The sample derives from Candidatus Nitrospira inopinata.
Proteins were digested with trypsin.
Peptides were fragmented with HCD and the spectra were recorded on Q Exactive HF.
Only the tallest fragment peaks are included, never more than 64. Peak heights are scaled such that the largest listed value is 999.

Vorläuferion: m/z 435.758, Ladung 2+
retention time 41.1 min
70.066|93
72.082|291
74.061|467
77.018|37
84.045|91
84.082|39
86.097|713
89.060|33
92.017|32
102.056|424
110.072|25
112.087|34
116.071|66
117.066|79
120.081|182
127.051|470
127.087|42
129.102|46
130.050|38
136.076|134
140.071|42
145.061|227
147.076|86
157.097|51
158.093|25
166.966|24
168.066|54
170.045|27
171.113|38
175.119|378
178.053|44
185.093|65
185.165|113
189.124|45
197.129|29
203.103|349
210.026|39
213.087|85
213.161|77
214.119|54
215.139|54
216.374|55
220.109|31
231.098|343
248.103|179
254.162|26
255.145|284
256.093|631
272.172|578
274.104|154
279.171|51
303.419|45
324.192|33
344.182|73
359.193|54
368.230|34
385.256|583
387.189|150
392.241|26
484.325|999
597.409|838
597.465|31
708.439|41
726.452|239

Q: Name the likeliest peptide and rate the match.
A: (carb)-TELVIPR - 90%

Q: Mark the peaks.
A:
- 175.119: y(1)
- 272.172: y(2)
- 385.256: y(3)
- 484.325: y(4)
- 597.409: y(5)
- 726.452: y(6)
- 145.061: b(1)
- 274.104: b(2)
- 387.189: b(3)
- 158.093: y(1)-NH3
- 254.162: y(2)-H2O
- 255.145: y(2)-NH3
- 368.230: y(3)-NH3
- 708.439: y(6)-H2O
- 256.093: b(2)-H2O
- 117.066: a(1)
- 359.193: a(3)
- 185.165: internal LV-CO
- 213.161: internal LV
- 70.066: imm. P
- 72.082: imm. V
- 74.061: imm. T
- 84.045: imm. E-H2O
- 86.097: imm. L/I
- 102.056: imm. E
- 112.087: imm. R-NH3